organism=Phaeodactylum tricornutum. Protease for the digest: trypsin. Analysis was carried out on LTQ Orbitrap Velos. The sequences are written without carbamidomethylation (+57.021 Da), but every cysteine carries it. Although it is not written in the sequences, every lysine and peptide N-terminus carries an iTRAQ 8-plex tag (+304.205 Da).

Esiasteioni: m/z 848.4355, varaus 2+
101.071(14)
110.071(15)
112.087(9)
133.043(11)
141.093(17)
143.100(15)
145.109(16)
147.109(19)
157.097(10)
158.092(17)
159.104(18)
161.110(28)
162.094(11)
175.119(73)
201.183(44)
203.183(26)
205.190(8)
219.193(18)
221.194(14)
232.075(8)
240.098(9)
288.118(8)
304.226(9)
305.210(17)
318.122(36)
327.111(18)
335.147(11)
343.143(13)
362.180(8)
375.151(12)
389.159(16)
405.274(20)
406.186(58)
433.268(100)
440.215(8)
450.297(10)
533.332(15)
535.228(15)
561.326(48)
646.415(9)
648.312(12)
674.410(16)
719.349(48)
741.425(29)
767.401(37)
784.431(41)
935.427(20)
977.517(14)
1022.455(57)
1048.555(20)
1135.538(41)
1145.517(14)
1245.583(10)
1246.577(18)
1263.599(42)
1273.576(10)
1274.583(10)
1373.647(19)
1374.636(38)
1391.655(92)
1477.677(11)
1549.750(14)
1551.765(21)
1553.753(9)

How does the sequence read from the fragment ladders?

Precursor at m/z 848.4355 and 2+, hence neutral mass 1694.856 Da.

y ladder from the C-terminus, baseline water + proton = 19.018:
y1 175.119: +156.101 = R
y2 335.147: +160.028 = C(+57.02)
y3 406.186: +71.039 = A
y4 535.228: +129.042 = E
y5 648.312: +113.084 = L/I
y6 719.349: +71.037 = A
y8 935.427: +216.078 = possibly D + T, or E + S
y9 1022.455: +87.028 = S
y10 1135.538: +113.083 = L/I
y11 1263.599: +128.061 = Q
Remainder from the last y ion to MH+: 432.26 = Q with the terminal +304.21

Beginning at a proton (1.007), read the b ions from the N-terminus:
b1 433.268: +432.261 = Q with the terminal +304.21
b2 561.326: +128.058 = Q
b3 674.410: +113.084 = L/I
b(n) 977.517: +303.107 = a gap of unknown composition
b(n) 1048.555: +71.038 = A

Sequence with mass gaps: QQLS<216.078>ALEACR. Leu and Ile weigh the same, so both are written L.

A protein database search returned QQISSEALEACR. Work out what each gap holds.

216.078 Da is SE, whose residues add up to 216.075.
Calculated mass 1694.856 Da; observed 1694.856 Da.

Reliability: 0.99
Annotation: b1 at 433.268 | y1 at 175.119 | y3 at 406.186 | y9 at 1022.455 | b2 at 561.326 | y6 at 719.349 | y11 at 1263.599 | y10 at 1135.538 | y2-17 at 318.122 | y8 at 935.427 | b7 at 1048.555 | a1 at 405.274 | y11-17 at 1246.577 | y1-17 at 158.092 | tag ion at 305.210 | y3-17 at 389.159 | b3 at 674.410 | a2 at 533.332 | y4 at 535.228 | b6 at 977.517 | Imm-Q at 101.071 | internal SSEA at 375.151 | y5 at 648.312 | Imm-C(cam) at 133.043 | y2 at 335.147 | y11-18 at 1245.583 | Imm-R-17 at 112.087 | a3 at 646.415 | internal SEA at 288.118 | internal AC at 232.075